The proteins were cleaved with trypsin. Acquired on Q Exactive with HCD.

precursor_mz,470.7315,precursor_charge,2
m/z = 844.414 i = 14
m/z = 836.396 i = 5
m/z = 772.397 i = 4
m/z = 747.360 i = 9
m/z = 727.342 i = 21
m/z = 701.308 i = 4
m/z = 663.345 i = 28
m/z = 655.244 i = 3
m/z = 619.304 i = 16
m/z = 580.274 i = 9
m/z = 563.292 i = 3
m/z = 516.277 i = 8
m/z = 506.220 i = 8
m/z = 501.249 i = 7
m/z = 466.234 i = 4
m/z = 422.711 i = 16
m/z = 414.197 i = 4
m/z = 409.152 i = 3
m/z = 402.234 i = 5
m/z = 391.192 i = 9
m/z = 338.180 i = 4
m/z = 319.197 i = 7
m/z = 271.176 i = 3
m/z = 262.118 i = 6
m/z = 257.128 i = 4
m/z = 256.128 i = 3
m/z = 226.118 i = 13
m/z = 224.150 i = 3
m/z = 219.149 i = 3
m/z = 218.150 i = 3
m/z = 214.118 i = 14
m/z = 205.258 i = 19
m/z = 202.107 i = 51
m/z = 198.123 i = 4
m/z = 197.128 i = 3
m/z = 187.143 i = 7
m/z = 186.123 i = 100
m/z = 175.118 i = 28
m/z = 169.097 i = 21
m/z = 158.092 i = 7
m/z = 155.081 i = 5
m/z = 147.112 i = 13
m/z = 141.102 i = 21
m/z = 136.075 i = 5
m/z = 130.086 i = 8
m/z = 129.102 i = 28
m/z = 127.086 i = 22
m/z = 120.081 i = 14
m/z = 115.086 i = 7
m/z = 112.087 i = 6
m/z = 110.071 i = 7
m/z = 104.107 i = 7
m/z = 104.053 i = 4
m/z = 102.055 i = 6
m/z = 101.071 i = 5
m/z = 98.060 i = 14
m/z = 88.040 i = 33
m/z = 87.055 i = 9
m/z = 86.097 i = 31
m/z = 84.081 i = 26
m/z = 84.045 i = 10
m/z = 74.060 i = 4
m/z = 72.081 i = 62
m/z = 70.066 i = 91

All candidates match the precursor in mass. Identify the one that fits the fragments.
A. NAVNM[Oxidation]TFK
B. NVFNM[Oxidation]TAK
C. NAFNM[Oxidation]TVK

NVFNM[Oxidation]TAK, option B. Matches (b and y ions) = 1 for A, 7 for B and 1 for C.

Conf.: 99%
Fragment assignments: {"y1": 147.11, "y2": 218.15, "y3": 319.20, "y4": 466.23, "y5": 580.27, "y6": 727.34, "b2": 214.12, "y1-18": 129.10, "y1-17": 130.09, "y4-64": 402.23, "y5-64": 516.28, "y6-64": 663.35, "a1": 87.06, "a2": 186.12, "internal FNM[Oxidation]": 409.15, "imm(V)": 72.08, "imm(T)": 74.06, "imm(K-17)": 84.08, "imm(M)": 104.05, "imm(F)": 120.08}